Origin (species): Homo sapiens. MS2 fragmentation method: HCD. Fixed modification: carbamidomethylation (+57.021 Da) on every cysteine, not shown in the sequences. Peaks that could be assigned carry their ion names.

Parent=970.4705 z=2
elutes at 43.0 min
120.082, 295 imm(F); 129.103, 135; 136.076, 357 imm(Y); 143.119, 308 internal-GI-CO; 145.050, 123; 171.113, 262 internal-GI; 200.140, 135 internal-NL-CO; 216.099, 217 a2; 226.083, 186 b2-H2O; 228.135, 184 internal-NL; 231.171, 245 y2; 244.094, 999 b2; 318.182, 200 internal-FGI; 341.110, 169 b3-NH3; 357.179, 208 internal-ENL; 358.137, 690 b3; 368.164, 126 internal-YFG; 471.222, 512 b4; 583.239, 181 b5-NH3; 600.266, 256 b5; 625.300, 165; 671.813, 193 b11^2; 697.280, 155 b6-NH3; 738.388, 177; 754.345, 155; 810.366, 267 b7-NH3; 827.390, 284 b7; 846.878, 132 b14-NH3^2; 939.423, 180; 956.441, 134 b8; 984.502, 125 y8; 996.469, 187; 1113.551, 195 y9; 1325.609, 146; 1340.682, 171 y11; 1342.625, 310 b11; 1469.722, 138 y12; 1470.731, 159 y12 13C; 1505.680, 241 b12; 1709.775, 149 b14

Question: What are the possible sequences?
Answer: NENLENLEEKEYFGIV (0.99)